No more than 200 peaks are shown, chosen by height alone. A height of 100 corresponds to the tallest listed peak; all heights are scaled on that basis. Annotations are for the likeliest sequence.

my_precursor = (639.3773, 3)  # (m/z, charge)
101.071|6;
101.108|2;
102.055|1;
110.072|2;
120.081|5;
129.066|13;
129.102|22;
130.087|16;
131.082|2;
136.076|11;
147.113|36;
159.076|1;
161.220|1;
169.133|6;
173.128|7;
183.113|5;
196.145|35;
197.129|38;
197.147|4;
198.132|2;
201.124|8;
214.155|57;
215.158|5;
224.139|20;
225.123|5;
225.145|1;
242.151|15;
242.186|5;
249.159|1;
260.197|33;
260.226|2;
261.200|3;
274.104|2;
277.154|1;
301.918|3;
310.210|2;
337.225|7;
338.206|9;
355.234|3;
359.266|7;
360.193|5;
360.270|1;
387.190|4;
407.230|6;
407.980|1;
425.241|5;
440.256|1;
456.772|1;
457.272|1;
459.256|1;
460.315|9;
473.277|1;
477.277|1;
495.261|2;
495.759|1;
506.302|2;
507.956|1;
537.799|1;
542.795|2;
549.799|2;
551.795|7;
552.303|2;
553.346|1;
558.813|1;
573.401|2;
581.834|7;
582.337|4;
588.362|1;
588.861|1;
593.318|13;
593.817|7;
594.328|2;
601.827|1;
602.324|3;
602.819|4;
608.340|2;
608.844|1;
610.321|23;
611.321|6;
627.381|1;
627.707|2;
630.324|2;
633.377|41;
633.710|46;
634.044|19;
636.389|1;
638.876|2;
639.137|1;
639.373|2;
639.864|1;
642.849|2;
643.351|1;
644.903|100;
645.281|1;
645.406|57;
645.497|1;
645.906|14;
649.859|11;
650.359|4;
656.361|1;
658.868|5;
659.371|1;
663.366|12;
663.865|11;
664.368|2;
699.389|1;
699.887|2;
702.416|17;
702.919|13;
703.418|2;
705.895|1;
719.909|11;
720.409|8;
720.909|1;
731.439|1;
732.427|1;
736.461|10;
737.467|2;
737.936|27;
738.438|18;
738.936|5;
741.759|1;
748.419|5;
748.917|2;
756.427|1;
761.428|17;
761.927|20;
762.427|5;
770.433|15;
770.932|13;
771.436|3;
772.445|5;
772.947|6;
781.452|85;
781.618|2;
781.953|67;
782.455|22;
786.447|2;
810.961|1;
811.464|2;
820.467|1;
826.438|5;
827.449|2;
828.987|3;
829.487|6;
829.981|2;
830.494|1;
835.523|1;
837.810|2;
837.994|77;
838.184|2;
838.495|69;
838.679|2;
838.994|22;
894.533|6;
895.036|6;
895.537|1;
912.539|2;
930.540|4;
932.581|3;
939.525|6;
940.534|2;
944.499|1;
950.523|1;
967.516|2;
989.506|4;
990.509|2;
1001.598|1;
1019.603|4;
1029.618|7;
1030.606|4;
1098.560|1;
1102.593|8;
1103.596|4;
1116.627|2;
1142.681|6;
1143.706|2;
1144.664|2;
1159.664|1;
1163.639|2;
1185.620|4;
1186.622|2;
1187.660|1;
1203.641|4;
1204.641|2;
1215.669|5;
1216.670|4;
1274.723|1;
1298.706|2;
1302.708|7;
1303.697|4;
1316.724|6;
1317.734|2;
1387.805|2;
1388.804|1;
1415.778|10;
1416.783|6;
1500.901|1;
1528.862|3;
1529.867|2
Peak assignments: [(101.071, "a1"), (101.108, "imm K"), (129.102, "y1-H2O"), (130.087, "y1-NH3"), (131.082, "SA-CO internal"), (136.076, "imm Y"), (147.113, "y1"), (159.076, "SA internal"), (169.133, "PV-CO internal"), (173.128, "LS-CO internal"), (183.113, "LS-H2O internal"), (197.129, "PV internal"), (198.132, "PV internal isotope"), (201.124, "LS internal"), (214.155, "a2"), (215.158, "a2 isotope"), (224.139, "b2-H2O"), (225.123, "b2-NH3"), (225.145, "b2-H2O isotope"), (242.151, "b2"), (242.186, "y2-H2O"), (249.159, "YL-CO internal"), (260.197, "y2"), (261.200, "y2 isotope"), (274.104, "SAD internal"), (277.154, "YL internal"), (337.225, "b3-H2O"), (338.206, "b3-NH3"), (355.234, "b3"), (359.266, "y3"), (360.193, "PVY internal"), (360.270, "y3 isotope"), (387.190, "LSAD internal"), (425.241, "b4-NH3"), (440.256, "b8-H2O²⁺"), (460.315, "y4"), (473.277, "PVYL internal"), (573.401, "y5"), (581.834, "b11-H2O²⁺"), (582.337, "b11-H2O²⁺ isotope"), (588.362, "y10²⁺"), (588.861, "y10²⁺ isotope"), (610.321, "b6-H2O"), (611.321, "b6-H2O isotope"), (633.377, "precursor-H2O³⁺"), (633.710, "precursor-H2O³⁺ isotope"), (634.044, "precursor-H2O³⁺ 2nd isotope"), (636.389, "y11-NH3²⁺"), (644.903, "y11²⁺"), (645.406, "y11²⁺ isotope"), (645.906, "y11²⁺ 2nd isotope"), (663.366, "b12-H2O²⁺"), (663.865, "b12-H2O²⁺ isotope"), (664.368, "b12-H2O²⁺ 2nd isotope"), (702.416, "y12²⁺"), (702.919, "y12²⁺ isotope"), (703.418, "y12²⁺ 2nd isotope"), (719.909, "b13-H2O²⁺"), (720.409, "b13-H2O²⁺ isotope"), (720.909, "b13-H2O²⁺ 2nd isotope"), (736.461, "y6"), (737.467, "y6 isotope"), (737.936, "y13²⁺"), (738.438, "y13²⁺ isotope"), (738.936, "y13²⁺ 2nd isotope"), (770.433, "b14-H2O²⁺"), (770.932, "b14-H2O²⁺ isotope"), (771.436, "b14-H2O²⁺ 2nd isotope"), (772.445, "y14-H2O²⁺"), (772.947, "y14-NH3²⁺"), (781.452, "y14²⁺"), (781.953, "y14²⁺ isotope"), (782.455, "y14²⁺ 2nd isotope"), (828.987, "y15-H2O²⁺"), (829.487, "y15-NH3²⁺"), (829.981, "y15-NH3²⁺ isotope"), (835.523, "y7"), (837.994, "y15²⁺"), (838.495, "y15²⁺ isotope"), (838.994, "y15²⁺ 2nd isotope"), (894.533, "y16²⁺"), (895.036, "y16²⁺ isotope"), (895.537, "y16²⁺ 2nd isotope"), (932.581, "y8"), (967.516, "b9-NH3"), (1001.598, "y9-H2O"), (1163.639, "b11-NH3")]
Possible sequences:
- QILSADLRSPVYLTVLK [high, 99%]
Mods: none
Formula: C88H150N22O25
Monoisotopic mass: 1915.1142 Da
Mass error: -2.2 ppm
Source protein: Puromycin-sensitive aminopeptidase (Npepps, Q11011)
Location: 738-754
Neutral mass: 1915.110 Da
Stretches of unproven order: R8-S9

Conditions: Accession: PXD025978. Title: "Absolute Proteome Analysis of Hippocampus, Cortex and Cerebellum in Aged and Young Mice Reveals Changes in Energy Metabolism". The sample was prepared from Mus musculus. Recorded for this sample: strain: C57BL/10J; extract: SDS lysate, MED FASP LysC and trypsin digest. The peptides come from proteins digested with trypsin. How were the spectra acquired? On Q Exactive HF, using HCD.